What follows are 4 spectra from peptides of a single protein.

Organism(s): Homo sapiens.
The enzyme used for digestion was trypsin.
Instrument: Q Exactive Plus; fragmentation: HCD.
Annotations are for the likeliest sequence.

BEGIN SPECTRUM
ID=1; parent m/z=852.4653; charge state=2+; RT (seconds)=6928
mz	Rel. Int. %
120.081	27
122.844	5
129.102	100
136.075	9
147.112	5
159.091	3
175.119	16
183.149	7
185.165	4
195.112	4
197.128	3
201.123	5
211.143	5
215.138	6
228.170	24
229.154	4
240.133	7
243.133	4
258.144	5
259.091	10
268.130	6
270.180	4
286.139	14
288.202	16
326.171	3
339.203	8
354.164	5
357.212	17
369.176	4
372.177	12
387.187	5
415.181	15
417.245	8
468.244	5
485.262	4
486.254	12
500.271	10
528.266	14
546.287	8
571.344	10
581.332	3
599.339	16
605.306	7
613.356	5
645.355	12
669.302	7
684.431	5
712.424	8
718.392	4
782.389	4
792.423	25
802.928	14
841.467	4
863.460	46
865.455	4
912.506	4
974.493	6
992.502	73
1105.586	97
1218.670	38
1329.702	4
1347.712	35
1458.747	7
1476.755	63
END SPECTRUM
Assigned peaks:
175.119: y1 +R
288.202: y2 +L
417.245: y3 +E
546.287: y4 +Q[Deamidated]
645.355: y5 +V
792.423: y6 +F
863.460: y7 +A
992.502: y8 +E
1105.586: y9 +I
1218.670: y10 +I
1347.712: y11 +E
1476.755: y12 +E
802.928: y13++ +K
228.170: b2 +VK
357.212: b3 +E
486.254: b4 +E
599.339: b5 +I
712.424: b6 +I
841.467: b7 +E
912.506: b8 +A
974.493: y8-H2O
1329.702: y11-H2O
1458.747: y12-H2O
211.143: b2-NH3
339.203: b3-H2O
468.244: b4-H2O
581.332: b5-H2O
571.344: a5
684.431: a6
215.138: internal EI-CO
240.133: internal KE-H2O
243.133: internal EI
258.144: internal KE
259.091: internal EE
354.164: internal EEI-H2O
369.176: internal KEE-H2O
372.177: internal EEI
387.187: internal KEE
485.262: internal EEII
500.271: internal KEEI
120.081: immonium F
Leading candidate: VKEEIIEAFVQ[Deamidated]ELR [very high, 99%]

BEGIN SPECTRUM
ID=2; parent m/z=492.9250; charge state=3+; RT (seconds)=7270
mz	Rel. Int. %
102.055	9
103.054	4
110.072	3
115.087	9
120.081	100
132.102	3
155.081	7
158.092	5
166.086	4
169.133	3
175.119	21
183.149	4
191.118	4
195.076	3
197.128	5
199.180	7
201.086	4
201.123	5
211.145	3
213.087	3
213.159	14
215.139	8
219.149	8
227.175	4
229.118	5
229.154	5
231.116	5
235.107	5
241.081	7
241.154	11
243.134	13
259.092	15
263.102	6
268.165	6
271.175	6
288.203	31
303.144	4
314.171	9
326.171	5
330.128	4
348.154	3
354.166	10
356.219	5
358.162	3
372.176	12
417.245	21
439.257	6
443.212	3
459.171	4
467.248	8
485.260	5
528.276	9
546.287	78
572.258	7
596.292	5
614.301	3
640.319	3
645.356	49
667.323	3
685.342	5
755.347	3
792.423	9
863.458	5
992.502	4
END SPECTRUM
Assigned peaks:
175.119: y1 +R
288.203: y2 +L
417.245: y3 +E
546.287: y4 +Q[Deamidated]
645.356: y5 +V
792.423: y6 +F
863.458: y7 +A
992.502: y8 +E
259.092: b2 +EE
372.176: b3 +I
485.260: b4 +I
614.301: b5 +E
685.342: b6 +A
158.092: y1-NH3
271.175: y2-NH3
528.276: y4-H2O
241.081: b2-H2O
354.166: b3-H2O
467.248: b4-H2O
596.292: b5-H2O
667.323: b6-H2O
102.055: a1
199.180: internal II-CO
201.086: internal EA
201.123: internal VQ[Deamidated]-CO
215.139: internal EI-CO
227.175: internal II
229.118: internal VQ[Deamidated]
243.134: internal EI
314.171: internal IEA
348.154: internal EAF
356.219: internal EII
358.162: internal VQ[Deamidated]E
120.081: immonium F
Leading candidate: EEIIEAFVQ[Deamidated]ELR [very high, 99%]

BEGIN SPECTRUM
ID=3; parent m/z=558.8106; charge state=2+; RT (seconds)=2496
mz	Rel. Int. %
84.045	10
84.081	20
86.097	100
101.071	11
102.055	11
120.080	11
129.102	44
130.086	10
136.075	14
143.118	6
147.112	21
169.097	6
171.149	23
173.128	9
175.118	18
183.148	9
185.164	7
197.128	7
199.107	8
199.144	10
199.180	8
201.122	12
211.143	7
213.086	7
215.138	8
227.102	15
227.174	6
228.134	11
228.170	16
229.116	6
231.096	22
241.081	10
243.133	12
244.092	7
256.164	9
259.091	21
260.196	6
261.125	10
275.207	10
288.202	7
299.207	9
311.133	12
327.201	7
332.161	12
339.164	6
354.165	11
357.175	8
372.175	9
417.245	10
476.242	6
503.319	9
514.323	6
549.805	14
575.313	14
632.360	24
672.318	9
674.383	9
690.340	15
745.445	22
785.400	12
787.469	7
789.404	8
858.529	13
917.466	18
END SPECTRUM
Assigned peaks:
147.112: y1 +K
275.207: y2 +K
503.319: y4 +EV
632.360: y5 +E
745.445: y6 +L
858.529: y7 +L
259.091: b2 +Q[Deamidated]E
372.175: b3 +L
129.102: y1-H2O
130.086: y1-NH3
241.081: b2-H2O
354.165: b3-H2O
102.055: a1
231.096: a2
549.805: precursor-H2O++
84.045: immonium E-H2O
84.081: immonium K-NH3
86.097: immonium L/I
Leading candidate: Q[Deamidated]ELLEEVKK [very high, 98%]

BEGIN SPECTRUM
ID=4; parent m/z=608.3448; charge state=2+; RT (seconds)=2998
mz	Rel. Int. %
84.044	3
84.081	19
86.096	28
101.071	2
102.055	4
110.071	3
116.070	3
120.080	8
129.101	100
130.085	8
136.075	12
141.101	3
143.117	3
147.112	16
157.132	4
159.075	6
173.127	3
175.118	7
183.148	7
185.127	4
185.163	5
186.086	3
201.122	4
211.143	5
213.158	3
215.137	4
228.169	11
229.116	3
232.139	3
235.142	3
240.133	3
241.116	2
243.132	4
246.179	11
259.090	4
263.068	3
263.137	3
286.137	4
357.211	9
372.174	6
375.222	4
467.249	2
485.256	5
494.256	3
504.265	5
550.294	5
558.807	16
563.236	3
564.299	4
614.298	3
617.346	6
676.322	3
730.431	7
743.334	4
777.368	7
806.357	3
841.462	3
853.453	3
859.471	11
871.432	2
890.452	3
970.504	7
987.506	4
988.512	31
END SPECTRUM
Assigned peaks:
147.112: y1 +K
246.179: y2 +V
375.222: y3 +E
504.265: y4 +E
617.346: y5 +L
730.431: y6 +L
859.471: y7 +E
988.512: y8 +Q[Deamidated]
558.807: y9++ +K
228.169: b2 +VK
357.211: b3 +Q[Deamidated]
841.462: b7
970.504: b8 +E
129.101: y1-H2O
130.085: y1-NH3
550.294: y9-NH3++
211.143: b2-NH3
372.174: internal Q[Deamidated]EL
485.256: internal Q[Deamidated]ELL
84.044: immonium E-H2O
84.081: immonium K-NH3
86.096: immonium L/I
102.055: immonium E
Leading candidate: VKQ[Deamidated]ELLEEVK [very high, 99%]

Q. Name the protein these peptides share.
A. Vasodilator-stimulated phosphoprotein (VASP, P50552).

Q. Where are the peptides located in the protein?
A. VKQELLEEVK (347-356), QELLEEVKK (349-357), VKEEIIEAFVQELR (362-375), EEIIEAFVQELR (364-375).

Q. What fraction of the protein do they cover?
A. They account for 25 of the protein's 380 residues (7%).